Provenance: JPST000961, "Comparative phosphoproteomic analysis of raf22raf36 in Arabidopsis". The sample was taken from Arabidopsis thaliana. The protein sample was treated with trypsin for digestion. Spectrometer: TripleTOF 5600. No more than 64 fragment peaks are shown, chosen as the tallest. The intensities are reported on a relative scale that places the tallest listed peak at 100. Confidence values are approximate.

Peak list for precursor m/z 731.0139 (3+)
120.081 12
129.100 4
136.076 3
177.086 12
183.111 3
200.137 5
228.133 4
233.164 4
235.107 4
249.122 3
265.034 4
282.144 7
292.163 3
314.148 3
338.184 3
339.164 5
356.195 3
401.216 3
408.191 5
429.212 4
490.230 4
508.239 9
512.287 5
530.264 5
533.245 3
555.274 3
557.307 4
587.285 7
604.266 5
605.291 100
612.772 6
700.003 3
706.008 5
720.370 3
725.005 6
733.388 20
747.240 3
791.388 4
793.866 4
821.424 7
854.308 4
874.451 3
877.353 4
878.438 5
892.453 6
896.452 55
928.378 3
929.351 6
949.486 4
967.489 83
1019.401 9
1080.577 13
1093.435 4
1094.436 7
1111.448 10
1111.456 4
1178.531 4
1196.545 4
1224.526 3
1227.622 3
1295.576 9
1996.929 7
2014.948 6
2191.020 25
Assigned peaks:
- imm F, 120.081
- imm Y, 136.076
- y2, 177.086
- a2, 200.137
- b2, 228.133
- internal SF, 235.107
- internal FT, 249.122
- internal PPS, 282.144
- internal YK, 292.163
- b3-H2O, 338.184
- b3-NH3, 339.164
- b3, 356.195
- internal PPSF, 429.212
- y5-H2O, 490.230
- y5, 508.239
- internal PPSFT, 530.264
- y6-H2O, 587.285
- y6, 605.291
- prec-H2O 3+, 725.005
- y7, 733.388
- b4-NH3, 747.240
- b11 2+, 793.866
- b5, 877.353
- y8-H2O, 878.438
- y8, 896.452
- y9-H2O, 949.486
- y9, 967.489
- y10, 1080.577
- b7-H2O, 1093.435
- b7-NH3, 1094.436
- b7, 1111.456
- a8, 1196.545
- b8, 1224.526
- y11, 1227.622
- b9, 1295.576
- b15-H2O, 1996.929
- b15, 2014.948
- prec, 2191.020
Proposed sequence: QVQC[Glutathione]ISFIAYKPPSFTG (very likely)
Modifications: glutathionylation on C4; Theoretical neutral mass: 2190.0126 Da; Precursor error: +3.3 ppm; Explained intensity: 79%; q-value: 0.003; From protein: Ribulose bisphosphate carboxylase small subunit 1A, chloroplastic (RBCS-1A, P10795); Residues: 164-180; Precursor neutral mass: 2190.020 Da